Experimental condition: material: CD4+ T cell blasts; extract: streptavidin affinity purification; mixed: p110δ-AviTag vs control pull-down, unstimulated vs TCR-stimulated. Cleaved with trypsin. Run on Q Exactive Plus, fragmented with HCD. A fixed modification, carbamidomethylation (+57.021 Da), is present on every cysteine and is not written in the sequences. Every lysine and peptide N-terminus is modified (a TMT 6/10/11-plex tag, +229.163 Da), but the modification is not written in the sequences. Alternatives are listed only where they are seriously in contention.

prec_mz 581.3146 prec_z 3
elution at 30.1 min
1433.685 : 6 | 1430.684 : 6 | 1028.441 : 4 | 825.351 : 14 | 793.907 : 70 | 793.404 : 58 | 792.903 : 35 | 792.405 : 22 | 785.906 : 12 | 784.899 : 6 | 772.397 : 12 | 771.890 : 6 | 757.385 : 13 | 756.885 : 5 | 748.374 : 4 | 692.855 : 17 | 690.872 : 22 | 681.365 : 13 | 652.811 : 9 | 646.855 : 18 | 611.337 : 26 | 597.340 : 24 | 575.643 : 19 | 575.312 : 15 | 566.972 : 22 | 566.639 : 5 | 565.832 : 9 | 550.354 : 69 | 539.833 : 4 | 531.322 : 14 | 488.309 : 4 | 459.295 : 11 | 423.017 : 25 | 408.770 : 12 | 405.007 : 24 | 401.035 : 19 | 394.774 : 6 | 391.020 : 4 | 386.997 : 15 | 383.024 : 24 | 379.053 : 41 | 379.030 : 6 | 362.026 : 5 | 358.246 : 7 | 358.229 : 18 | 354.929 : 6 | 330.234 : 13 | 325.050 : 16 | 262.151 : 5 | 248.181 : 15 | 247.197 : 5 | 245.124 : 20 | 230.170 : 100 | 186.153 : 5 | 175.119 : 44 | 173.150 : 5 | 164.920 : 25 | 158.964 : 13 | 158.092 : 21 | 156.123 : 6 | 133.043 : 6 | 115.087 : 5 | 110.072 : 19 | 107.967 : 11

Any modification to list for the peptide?
No, none.

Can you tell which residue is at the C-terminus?
The residue is arginine (R).

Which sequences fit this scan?
QKTTGSCASTSR
Reliability: 0.99

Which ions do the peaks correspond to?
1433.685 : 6 [n/a] | 1430.684 : 6 [n/a] | 1028.441 : 4 [n/a] | 825.351 : 14 [y(8)] | 793.907 : 70 [n/a] | 793.404 : 58 [n/a] | 792.903 : 35 [n/a] | 792.405 : 22 [n/a] | 785.906 : 12 [n/a] | 784.899 : 6 [n/a] | 772.397 : 12 [n/a] | 771.890 : 6 [n/a] | 757.385 : 13 [n/a] | 756.885 : 5 [n/a] | 748.374 : 4 [n/a] | 692.855 : 17 [y(11)++] | 690.872 : 22 [n/a] | 681.365 : 13 [b(9)-H2O++] | 652.811 : 9 [n/a] | 646.855 : 18 [b(8)++] | 611.337 : 26 [b(7)++] | 597.340 : 24 [n/a] | 575.643 : 19 [parent-NH3+++] | 575.312 : 15 [parent-H2O+++] | 566.972 : 22 [n/a] | 566.639 : 5 [n/a] | 565.832 : 9 [n/a] | 550.354 : 69 [n/a] | 539.833 : 4 [n/a] | 531.322 : 14 [b(6)++] | 488.309 : 4 [n/a] | 459.295 : 11 [b(4)++] | 423.017 : 25 [n/a] | 408.770 : 12 [b(3)++] | 405.007 : 24 [n/a] | 401.035 : 19 [n/a] | 394.774 : 6 [n/a] | 391.020 : 4 [n/a] | 386.997 : 15 [n/a] | 383.024 : 24 [n/a] | 379.053 : 41 [n/a] | 379.030 : 6 [n/a] | 362.026 : 5 [n/a] | 358.246 : 7 [b(2)++] | 358.229 : 18 [b(1)] | 354.929 : 6 [n/a] | 330.234 : 13 [a(1)] | 325.050 : 16 [n/a] | 262.151 : 5 [y(2)] | 248.181 : 15 [n/a] | 247.197 : 5 [n/a] | 245.124 : 20 [y(2)-NH3] | 230.170 : 100 [tag ion] | 186.153 : 5 [n/a] | 175.119 : 44 [y(1)] | 173.150 : 5 [n/a] | 164.920 : 25 [n/a] | 158.964 : 13 [n/a] | 158.092 : 21 [y(1)-NH3] | 156.123 : 6 [n/a] | 133.043 : 6 [immonium C(cam)] | 115.087 : 5 [n/a] | 110.072 : 19 [n/a] | 107.967 : 11 [n/a]